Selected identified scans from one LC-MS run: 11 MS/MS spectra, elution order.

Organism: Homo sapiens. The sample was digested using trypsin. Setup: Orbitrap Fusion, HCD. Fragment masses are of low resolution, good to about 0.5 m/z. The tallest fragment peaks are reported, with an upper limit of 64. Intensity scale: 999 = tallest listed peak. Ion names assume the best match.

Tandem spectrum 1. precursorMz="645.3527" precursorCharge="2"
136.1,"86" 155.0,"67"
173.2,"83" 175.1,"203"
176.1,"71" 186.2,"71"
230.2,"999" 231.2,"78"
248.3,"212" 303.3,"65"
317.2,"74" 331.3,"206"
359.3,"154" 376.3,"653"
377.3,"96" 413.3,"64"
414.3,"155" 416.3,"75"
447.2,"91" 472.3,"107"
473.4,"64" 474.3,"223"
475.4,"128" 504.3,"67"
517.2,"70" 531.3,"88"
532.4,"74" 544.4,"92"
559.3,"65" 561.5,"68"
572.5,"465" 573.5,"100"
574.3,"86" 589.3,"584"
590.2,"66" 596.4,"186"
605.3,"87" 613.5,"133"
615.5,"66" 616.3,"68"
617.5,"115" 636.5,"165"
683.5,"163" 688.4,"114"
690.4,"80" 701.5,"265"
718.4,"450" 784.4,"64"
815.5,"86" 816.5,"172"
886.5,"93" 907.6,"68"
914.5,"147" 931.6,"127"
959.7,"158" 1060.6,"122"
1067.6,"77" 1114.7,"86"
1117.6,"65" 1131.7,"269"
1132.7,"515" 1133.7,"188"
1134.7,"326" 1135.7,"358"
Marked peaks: a1 at 331.3, b1 at 359.3, y1 at 376.3, y1 isotope at 377.3, b2 at 474.3, y2 at 475.4, y3 at 572.5, y3 isotope at 573.5, b3 at 589.3, b3 isotope at 590.2, precursor-H2O²⁺ at 636.5, y4-H2O at 683.5, a4 at 690.4, y4 at 701.5, b4 at 718.4, b5 at 815.5, y5 at 816.5, a6 at 886.5, b6 at 914.5, y6 at 931.6
Call: [+229.1629]-EDDEPVK[+229.1629]
How sure: 99%
Molecular formula: C50[13C]8H94N10[15N]2O20
Theoretical neutral mass: 1288.6916 Da

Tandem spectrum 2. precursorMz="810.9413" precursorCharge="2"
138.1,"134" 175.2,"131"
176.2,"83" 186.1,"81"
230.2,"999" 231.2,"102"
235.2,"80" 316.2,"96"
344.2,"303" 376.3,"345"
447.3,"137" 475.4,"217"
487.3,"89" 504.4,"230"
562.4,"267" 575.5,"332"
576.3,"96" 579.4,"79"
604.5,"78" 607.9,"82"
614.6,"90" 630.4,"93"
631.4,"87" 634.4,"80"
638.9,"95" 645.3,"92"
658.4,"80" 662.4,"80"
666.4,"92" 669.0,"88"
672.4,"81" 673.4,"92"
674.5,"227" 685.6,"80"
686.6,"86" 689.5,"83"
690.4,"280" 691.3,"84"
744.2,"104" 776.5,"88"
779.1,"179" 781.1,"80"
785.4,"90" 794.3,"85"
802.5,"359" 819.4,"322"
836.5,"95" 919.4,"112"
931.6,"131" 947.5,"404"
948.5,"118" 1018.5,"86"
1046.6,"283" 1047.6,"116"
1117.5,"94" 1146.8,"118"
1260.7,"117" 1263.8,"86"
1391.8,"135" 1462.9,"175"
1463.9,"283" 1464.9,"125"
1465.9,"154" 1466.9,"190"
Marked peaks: a1 at 316.2, b1 at 344.2, y1 at 376.3, a2 at 447.3, b2 at 475.4, y2-NH3 at 487.3, y2 at 504.4, b3 at 562.4, y3 at 575.5, y3 isotope at 576.3, a4 at 662.4, b4-H2O at 672.4, b4-NH3 at 673.4, y4 at 674.5, b4 at 690.4, b4 isotope at 691.3, b5 at 819.4, y6 at 931.6, b6 at 947.5, b6 isotope at 948.5, b7 at 1046.6, b7 isotope at 1047.6, b8 at 1117.5, y8 at 1146.8
Call: [+229.1629]-NMSQEQVAQK[+229.1629]
How sure: 99%
Molecular formula: C62[13C]8H119N17[15N]2O22S
Theoretical neutral mass: 1619.8707 Da

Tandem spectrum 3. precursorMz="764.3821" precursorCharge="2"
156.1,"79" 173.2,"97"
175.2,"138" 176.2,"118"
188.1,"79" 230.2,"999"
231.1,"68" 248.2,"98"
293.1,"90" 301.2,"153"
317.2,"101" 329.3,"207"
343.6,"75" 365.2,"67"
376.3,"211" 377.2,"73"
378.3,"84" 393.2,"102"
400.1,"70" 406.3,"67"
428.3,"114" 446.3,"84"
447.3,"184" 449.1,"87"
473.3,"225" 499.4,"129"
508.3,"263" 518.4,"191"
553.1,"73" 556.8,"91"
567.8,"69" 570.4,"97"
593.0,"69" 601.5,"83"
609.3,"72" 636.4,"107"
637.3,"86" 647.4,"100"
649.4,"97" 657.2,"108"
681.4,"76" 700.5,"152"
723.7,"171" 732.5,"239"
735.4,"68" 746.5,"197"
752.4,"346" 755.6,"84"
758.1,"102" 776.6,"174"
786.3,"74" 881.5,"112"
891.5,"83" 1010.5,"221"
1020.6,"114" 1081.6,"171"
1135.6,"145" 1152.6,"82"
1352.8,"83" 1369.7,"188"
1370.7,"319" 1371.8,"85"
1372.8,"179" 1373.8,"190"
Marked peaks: a1 at 365.2, y1 at 376.3, y1 isotope at 377.2, b1 at 393.2, y6²⁺ at 446.3, y2 at 447.3, b2 at 508.3, y3 at 518.4, a3 at 609.3, y4 at 647.4, b4-NH3 at 735.4, b4 at 752.4, precursor-H2O²⁺ at 755.6, y5 at 776.6, b5 at 881.5, y6 at 891.5, b6 at 1010.5, y7 at 1020.6, b7 at 1081.6, y8 at 1135.6, b8 at 1152.6
Call: [+229.1629]-YDEDEEAAK[+229.1629]
How sure: 99%
Molecular formula: C60[13C]8H104N12[15N]2O25
Theoretical neutral mass: 1526.7506 Da

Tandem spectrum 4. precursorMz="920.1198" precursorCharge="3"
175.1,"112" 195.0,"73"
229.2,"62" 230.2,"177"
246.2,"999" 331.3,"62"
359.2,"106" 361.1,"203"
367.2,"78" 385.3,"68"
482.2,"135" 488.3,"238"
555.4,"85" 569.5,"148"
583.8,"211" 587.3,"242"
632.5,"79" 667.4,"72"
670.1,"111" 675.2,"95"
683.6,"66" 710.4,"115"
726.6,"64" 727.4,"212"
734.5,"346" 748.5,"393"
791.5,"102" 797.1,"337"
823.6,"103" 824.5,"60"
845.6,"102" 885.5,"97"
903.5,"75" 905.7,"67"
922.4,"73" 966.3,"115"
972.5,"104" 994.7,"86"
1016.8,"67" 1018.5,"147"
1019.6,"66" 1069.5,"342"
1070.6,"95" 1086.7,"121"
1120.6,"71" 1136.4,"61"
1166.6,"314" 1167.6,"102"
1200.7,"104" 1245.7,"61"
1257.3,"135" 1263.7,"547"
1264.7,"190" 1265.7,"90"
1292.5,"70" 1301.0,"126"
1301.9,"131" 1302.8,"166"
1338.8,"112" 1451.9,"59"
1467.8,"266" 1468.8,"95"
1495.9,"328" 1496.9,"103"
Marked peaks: y1 at 175.1, y2-NH3 at 229.2, y2 at 246.2, a1 at 331.3, b1 at 359.2, y3 at 361.1, b2 at 488.3, y5-H2O at 555.4, b8²⁺ at 569.5, y12²⁺ at 583.8, b3 at 587.3, y13²⁺ at 632.5, y7-NH3 at 710.4, y7 at 727.4, b11²⁺ at 748.5, b12²⁺ at 797.1, b5-NH3 at 823.6, b5-NH3 isotope at 824.5, b13²⁺ at 845.6, y9 at 885.5, b16²⁺ at 966.3, y10 at 972.5, b17²⁺ at 1016.8, y11 at 1069.5, y11 isotope at 1070.6, y21²⁺ at 1086.7, b8-NH3 at 1120.6, y22²⁺ at 1136.4, y12 at 1166.6, y12 isotope at 1167.6, y23²⁺ at 1200.7, y13-H2O at 1245.7, b22²⁺ at 1257.3, y13 at 1263.7, y13 isotope at 1264.7, a10 at 1338.8, a11 at 1467.8, b11 at 1495.9, b11 isotope at 1496.9
Call: [+229.1629]-EEVPRPAEQTEPPPSGTPGPDDAR
How sure: 99%
Molecular formula: C114[13C]4H185N32[15N]O43
Theoretical neutral mass: 2757.3409 Da

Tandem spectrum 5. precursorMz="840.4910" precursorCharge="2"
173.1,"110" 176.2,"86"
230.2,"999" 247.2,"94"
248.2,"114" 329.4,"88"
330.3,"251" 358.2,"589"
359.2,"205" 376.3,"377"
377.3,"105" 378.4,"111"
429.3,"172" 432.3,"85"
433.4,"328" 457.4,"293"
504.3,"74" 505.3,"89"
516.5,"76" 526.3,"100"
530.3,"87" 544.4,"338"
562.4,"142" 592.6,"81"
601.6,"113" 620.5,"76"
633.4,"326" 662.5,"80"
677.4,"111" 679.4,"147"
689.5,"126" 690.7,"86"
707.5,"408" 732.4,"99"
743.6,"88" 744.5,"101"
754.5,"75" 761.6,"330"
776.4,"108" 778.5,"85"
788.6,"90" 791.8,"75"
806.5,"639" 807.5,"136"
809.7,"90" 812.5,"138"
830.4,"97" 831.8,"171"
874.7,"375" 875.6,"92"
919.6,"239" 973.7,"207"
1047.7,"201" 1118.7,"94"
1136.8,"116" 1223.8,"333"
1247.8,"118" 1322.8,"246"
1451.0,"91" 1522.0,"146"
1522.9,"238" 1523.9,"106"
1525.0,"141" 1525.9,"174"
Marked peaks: a1 at 330.3, b1 at 358.2, b1 isotope at 359.2, y1 at 376.3, y1 isotope at 377.3, a2 at 429.3, y2 at 433.4, b2 at 457.4, a3 at 516.5, b3-H2O at 526.3, b3 at 544.4, y3 at 562.4, y4 at 633.4, a4 at 679.4, b4-H2O at 689.5, b4 at 707.5, y5-NH3 at 744.5, y5 at 761.6, b5 at 806.5, b5 isotope at 807.5, precursor-H2O²⁺ at 831.8, y6 at 874.7, y6 isotope at 875.6, b6 at 919.6, y7 at 973.7, b7 at 1047.7, b8 at 1118.7, y8 at 1136.8, y9 at 1223.8, b9 at 1247.8, y10 at 1322.8
Call: [+229.1629]-QVSYVIQAEGK[+229.1629]
How sure: 99%
Molecular formula: C70[13C]8H128N16[15N]2O22
Theoretical neutral mass: 1678.9660 Da

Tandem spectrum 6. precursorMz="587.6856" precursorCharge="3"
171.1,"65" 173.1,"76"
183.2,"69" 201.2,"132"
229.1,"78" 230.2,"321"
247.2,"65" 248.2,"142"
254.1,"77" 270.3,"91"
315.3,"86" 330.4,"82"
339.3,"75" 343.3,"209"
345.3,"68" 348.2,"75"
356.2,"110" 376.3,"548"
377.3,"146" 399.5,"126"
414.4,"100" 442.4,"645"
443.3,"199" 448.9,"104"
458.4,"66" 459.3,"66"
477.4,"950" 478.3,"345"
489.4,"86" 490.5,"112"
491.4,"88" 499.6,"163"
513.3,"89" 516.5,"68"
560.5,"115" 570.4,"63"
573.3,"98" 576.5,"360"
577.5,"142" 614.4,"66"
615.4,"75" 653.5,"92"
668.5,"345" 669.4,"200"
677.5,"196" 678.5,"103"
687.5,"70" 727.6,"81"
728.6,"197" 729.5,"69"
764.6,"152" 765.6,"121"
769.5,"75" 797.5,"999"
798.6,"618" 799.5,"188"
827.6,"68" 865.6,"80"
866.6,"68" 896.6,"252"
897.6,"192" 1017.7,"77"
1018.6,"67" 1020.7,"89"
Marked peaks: a1 at 315.3, y4²⁺ at 339.3, b1 at 343.3, y1 at 376.3, y1 isotope at 377.3, b5²⁺ at 399.5, a2 at 414.4, b2 at 442.4, b2 isotope at 443.3, b6²⁺ at 448.9, y2 at 477.4, y2 isotope at 478.3, b7-H2O²⁺ at 490.5, b7²⁺ at 499.6, y3 at 576.5, y3 isotope at 577.5, b4 at 668.5, y4 at 677.5, y4 isotope at 678.5, y5 at 764.6, a5 at 769.5, b5 at 797.5, b5 isotope at 798.6, y6 at 865.6, b6 at 896.6
Call: [+229.1629]-LVPEEVTSTVTK[+229.1629]
How sure: 99%
Molecular formula: C73[13C]8H139N15[15N]2O25
Theoretical neutral mass: 1760.0337 Da

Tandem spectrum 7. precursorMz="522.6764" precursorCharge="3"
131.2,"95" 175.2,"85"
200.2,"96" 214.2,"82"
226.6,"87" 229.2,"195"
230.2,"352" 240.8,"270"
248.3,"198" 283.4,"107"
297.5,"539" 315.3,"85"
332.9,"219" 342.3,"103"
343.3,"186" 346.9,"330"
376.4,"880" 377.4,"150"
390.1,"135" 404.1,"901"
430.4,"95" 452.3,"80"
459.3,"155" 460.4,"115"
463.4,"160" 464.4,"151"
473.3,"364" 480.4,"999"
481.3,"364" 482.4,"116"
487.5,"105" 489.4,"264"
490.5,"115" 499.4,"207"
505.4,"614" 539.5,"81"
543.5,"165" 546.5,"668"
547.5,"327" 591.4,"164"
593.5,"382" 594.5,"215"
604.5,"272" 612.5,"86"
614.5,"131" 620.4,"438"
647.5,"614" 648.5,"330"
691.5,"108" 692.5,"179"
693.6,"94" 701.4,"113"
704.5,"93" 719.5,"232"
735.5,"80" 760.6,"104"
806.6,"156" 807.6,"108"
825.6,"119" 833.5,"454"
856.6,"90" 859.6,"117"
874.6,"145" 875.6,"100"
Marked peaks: b2²⁺ at 240.8, b3²⁺ at 297.5, a1 at 315.3, b1 at 343.3, b4²⁺ at 346.9, y1 at 376.4, y1 isotope at 377.4, b5²⁺ at 404.1, a2 at 452.3, b2 at 480.4, b2 isotope at 481.3, y7²⁺ at 487.5, y2 at 489.4, y2 isotope at 490.5, b8²⁺ at 539.5, y3 at 546.5, y3 isotope at 547.5, b3 at 593.5, y9²⁺ at 612.5, y4 at 647.5, y4 isotope at 648.5, b4 at 692.5, b4 isotope at 693.6, y5 at 760.6, b5 at 806.6, y6 at 874.6, y6 isotope at 875.6
Call: [+229.1629]-IHLVNLTGLK[+229.1629]
How sure: 99%
Molecular formula: C67[13C]8H130N16[15N]2O17
Theoretical neutral mass: 1565.0070 Da

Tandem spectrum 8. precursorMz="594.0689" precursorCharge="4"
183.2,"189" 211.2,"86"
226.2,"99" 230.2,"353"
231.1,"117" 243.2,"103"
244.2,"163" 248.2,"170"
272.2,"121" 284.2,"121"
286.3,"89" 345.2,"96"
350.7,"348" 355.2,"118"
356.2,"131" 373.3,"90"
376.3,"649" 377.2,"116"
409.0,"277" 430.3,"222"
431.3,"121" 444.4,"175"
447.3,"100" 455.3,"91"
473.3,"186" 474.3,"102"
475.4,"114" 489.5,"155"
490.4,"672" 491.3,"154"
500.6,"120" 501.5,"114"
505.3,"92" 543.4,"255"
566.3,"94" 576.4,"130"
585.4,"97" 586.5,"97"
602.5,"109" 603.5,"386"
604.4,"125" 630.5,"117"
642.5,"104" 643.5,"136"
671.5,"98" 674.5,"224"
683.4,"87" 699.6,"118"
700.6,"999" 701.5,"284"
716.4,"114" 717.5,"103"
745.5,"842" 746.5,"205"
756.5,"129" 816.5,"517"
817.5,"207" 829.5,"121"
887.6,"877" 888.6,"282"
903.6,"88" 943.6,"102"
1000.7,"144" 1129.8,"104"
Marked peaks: y4²⁺ at 350.7, y1 at 376.3, y1 isotope at 377.2, b2 at 430.3, y2 at 490.4, y2 isotope at 491.3, b3 at 543.4, y3-H2O at 585.4, a4 at 602.5, y3 at 603.5, y3 isotope at 604.4, b4 at 630.5, b11-H2O²⁺ at 642.5, y4 at 700.6, y4 isotope at 701.5, b5 at 745.5, b5 isotope at 746.5, b6 at 816.5, b6 isotope at 817.5, y5 at 829.5, b7 at 887.6, b7 isotope at 888.6, y6 at 943.6, b8 at 1000.7, b9 at 1129.8
Call: [+229.1629]-EAISDAALEATENEPLNK[+229.1629]
How sure: 99%
Molecular formula: C96[13C]8H171N23[15N]2O37
Theoretical neutral mass: 2372.2477 Da

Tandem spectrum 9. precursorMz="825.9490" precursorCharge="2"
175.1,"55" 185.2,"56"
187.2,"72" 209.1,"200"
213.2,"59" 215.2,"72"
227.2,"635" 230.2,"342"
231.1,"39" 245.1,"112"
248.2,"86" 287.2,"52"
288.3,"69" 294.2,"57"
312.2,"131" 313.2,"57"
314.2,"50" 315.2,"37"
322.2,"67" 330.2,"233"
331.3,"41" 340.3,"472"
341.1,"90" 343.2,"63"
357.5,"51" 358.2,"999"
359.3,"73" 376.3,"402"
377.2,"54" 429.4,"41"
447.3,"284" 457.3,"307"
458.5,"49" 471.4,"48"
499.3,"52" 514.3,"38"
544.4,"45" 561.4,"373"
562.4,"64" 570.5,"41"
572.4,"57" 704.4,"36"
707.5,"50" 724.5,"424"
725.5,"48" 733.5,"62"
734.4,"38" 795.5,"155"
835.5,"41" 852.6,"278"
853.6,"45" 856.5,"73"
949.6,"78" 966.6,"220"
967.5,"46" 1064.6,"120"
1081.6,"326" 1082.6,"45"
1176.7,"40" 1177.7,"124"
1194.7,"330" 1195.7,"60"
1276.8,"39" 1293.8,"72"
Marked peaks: b2-H2O at 227.2, b2 at 245.1, a3 at 330.2, b3-H2O at 340.3, b3 at 358.2, y1 at 376.3, y1 isotope at 377.2, y2 at 447.3, b4 at 457.3, b4 isotope at 458.5, y3-NH3 at 544.4, y3 at 561.4, y3 isotope at 562.4, b5 at 570.5, y4-NH3 at 707.5, y4 at 724.5, y4 isotope at 725.5, y5 at 795.5, y6-NH3 at 835.5, y6 at 852.6, y6 isotope at 853.6, b8 at 856.5, y7-NH3 at 949.6, y7 at 966.6, y7 isotope at 967.5, y8-NH3 at 1064.6, y8 at 1081.6, y8 isotope at 1082.6, y9-NH3 at 1177.7, y9 at 1194.7, y9 isotope at 1195.7, y10-NH3 at 1276.8, y10 at 1293.8
Call: [+42.0106]-TTLVLDNGAYNAK[+229.1629]
How sure: 99%
Molecular formula: C70[13C]4H120N17[15N]O24
Theoretical neutral mass: 1649.8827 Da

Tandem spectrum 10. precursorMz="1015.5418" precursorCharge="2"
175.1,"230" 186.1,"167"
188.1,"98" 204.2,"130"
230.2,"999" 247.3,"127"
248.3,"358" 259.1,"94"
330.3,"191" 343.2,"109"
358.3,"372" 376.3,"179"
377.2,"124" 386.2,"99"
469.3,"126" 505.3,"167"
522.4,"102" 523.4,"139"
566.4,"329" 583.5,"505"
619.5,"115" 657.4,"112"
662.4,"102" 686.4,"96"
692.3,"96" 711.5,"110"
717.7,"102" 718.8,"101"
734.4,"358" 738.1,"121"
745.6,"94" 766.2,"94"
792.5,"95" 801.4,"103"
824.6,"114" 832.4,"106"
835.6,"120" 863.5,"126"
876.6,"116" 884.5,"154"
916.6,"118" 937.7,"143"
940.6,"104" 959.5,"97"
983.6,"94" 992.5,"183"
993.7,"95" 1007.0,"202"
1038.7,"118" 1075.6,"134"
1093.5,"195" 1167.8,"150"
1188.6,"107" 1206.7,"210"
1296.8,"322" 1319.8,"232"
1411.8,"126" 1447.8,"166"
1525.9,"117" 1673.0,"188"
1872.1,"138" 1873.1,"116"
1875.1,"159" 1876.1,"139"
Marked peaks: y1 at 175.1, y2-NH3 at 259.1, a1 at 330.3, b1 at 358.3, y4-NH3 or y8²⁺ at 469.3, b2 at 505.3, y5-NH3 at 566.4, y5 at 583.5, b3 at 619.5, y6 at 711.5, b4 at 734.4, y7 at 824.6, a5 at 835.6, b5 at 863.5, y8 at 937.7, b6 at 992.5, b6 isotope at 993.7, y9 at 1038.7, b7-H2O at 1075.6, b7 at 1093.5, y10 at 1167.8, b8-H2O at 1188.6, b8 at 1206.7, y11 at 1296.8, b9 at 1319.8, y12 at 1411.8, b10 at 1447.8, y13 at 1525.9, y14 at 1673.0
Call: [+229.1629]-QFNDEETLLQPPLTR
How sure: 99%
Molecular formula: C87[13C]4H145N22[15N]O29
Theoretical neutral mass: 2029.0683 Da

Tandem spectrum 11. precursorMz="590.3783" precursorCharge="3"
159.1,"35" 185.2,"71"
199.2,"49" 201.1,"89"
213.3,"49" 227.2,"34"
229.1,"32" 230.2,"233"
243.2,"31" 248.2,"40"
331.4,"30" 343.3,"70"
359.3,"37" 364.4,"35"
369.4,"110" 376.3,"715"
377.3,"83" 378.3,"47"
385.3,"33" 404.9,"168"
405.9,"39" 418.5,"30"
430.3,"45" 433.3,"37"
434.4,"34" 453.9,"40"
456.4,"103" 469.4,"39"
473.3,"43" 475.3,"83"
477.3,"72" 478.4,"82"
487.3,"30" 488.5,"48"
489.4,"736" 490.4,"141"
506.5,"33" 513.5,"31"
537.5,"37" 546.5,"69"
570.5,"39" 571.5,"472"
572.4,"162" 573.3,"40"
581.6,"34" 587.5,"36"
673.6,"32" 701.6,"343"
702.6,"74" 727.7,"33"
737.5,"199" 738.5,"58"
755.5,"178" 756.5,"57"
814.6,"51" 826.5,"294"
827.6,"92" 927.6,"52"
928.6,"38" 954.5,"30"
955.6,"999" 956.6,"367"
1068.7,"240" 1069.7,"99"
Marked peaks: b1 at 343.3, y1-NH3 at 359.3, y1 at 376.3, y1 isotope at 377.3, b6-H2O²⁺ at 404.9, b2 at 456.4, b7²⁺ at 478.4, y2 at 489.4, y2 isotope at 490.4, y3-H2O at 570.5, b3 at 571.5, b3 isotope at 572.4, y4 at 701.6, y4 isotope at 702.6, b5-H2O at 737.5, b5-H2O isotope at 738.5, b5 at 755.5, b5 isotope at 756.5, y5 at 814.6, b6 at 826.5, b6 isotope at 827.6, b7 at 955.6, b7 isotope at 956.6, b8 at 1068.7, b8 isotope at 1069.7
Call: [+229.1629]-LLDPSAEIIVLK[+229.1629]
How sure: 99%
Molecular formula: C77[13C]8H147N15[15N]2O22
Theoretical neutral mass: 1768.1116 Da